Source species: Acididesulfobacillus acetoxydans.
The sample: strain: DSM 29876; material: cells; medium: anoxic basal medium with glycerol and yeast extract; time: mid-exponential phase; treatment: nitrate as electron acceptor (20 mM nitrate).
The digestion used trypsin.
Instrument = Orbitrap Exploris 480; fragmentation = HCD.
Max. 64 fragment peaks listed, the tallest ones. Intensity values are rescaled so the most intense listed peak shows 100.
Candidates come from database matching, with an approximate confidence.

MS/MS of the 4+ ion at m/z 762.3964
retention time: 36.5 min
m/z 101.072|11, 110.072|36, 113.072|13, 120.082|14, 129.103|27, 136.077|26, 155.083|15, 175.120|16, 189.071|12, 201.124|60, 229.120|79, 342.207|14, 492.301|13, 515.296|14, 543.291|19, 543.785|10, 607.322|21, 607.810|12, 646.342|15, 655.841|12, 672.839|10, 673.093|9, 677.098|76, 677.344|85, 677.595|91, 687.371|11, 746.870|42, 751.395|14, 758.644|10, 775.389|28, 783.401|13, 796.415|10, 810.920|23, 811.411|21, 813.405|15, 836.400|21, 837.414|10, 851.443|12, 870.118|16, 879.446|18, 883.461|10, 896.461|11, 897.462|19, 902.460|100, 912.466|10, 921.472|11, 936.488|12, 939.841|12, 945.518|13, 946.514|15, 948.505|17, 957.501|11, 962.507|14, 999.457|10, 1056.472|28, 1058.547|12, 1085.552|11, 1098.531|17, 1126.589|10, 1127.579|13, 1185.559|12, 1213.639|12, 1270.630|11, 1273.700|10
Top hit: DLIPGLGEHMLLHAGPPISWEHMSGPVR
Estimated confidence: 90%
PTMs: none | Molecular formula: C137H212N38O37S2 | Error: +8.1 ppm | Cleavages seen: 15 of 27 | Source protein: Succinyl-CoA synthetase, alpha subunit (DEACI_1600, A0A8S0XWC9) | Species: Acididesulfobacillus acetoxydans | Neutral mass: 3045.556 Da | Order taken from the database: D1-L2, G5-L6, G7-E8, H9-L12, P16-I18, W20-E21, S24-V27
Fragment matches: 175.120 y1, 515.296 y5, 646.342 y6, 783.401 y7, 1098.531 y9, 1185.559 y10, 746.870 y13 2+, 775.389 y14 2+, 810.920 y15 2+, 879.446 y16 2+, 1126.589 y20 2+, 751.395 y20 3+, 813.405 y22 3+, 870.118 y24 3+, 902.460 y25 3+, 677.098 y25 4+, 229.120 b2, 342.207 b3, 201.124 a2, 110.072 imm H, 677.344 y25 4+ isotope, 677.595 y25 4+ 2nd isotope